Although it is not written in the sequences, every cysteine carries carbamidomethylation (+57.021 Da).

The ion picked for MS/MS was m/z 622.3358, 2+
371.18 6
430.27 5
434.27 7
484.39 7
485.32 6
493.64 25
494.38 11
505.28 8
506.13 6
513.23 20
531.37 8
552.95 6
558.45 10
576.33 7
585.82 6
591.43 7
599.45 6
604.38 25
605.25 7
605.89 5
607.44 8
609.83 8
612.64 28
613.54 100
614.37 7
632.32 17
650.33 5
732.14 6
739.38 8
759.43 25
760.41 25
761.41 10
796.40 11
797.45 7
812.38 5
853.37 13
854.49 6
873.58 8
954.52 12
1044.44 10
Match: IADALQTENLR - 90%
Formula: C52H90N16O19; Calculated mass: 1242.6568 Da; Precursor error: +0.2 ppm; Intensity explained: 35%; Bond coverage: 4 of 10; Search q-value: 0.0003; Protein: Tyrosinase copper-binding domain-containing protein (KP509_24G040700, A0A8T2RX05); Position in protein: 329-339; Order not fixed by the main ion series: I1-A4, E8-R11
Ion assignments: y(4) 531.37; y(5) 632.32; y(6) 760.41; y(7) 873.58; b(4) 371.18; b(5) 484.39; parent-H2O++ 613.54; y(6) 13C 761.41

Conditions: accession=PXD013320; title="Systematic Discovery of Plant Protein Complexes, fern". This sample is of Ceratopteris richardii origin. Sample conditions: run type: fraction series; material: frond extract; extract: native extract, size exclusion chromatography. The proteins were cleaved with trypsin. Instrument | Orbitrap Fusion. Fragment tolerance: 0.5 m/z.